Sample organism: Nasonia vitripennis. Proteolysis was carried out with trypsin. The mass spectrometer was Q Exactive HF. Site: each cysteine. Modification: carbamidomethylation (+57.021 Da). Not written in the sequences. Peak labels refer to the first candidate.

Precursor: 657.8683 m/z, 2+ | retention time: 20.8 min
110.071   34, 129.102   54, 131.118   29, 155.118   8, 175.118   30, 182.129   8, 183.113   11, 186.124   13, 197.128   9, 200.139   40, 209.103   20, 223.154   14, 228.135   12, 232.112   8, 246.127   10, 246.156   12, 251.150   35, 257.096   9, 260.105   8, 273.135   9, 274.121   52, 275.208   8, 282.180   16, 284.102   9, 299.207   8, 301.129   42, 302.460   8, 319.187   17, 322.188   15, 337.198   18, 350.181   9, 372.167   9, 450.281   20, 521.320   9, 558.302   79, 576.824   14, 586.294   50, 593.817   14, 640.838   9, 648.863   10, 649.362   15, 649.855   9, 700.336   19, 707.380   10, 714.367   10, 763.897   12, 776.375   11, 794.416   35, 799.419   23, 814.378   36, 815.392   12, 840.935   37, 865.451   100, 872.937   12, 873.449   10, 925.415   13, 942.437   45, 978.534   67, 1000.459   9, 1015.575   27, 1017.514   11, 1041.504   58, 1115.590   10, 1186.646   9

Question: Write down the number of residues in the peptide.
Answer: Length: 11 residues.

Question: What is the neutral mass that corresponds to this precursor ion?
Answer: The expression (m/z − 1.00728) × 2 evaluates to 1313.722 Da.

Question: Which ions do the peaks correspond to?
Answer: y7 865.45; y9++ 558.30; y8 978.53; b2 200.14; y6 794.42; immonium H 110.07; y1 175.12; b4 450.28; b3 337.20; b3-H2O 319.19; int. AHL 322.19; p-H2O++ isotope 649.36; y10++ 593.82; b2-NH3 183.11; y5 707.38; y9 1115.59; p-H2O++ 648.86; b5 521.32; b2-H2O 182.13

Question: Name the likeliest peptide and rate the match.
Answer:
- KAHLASQYLQR: 99%
Probable co-eluting peptide: LCVQNNPNEAR, 2+, precursor 657.81. Ions: y2 246.16; b2 274.12; y5 586.29; y6 700.34; y7 814.38; y8 942.44; y9 1041.50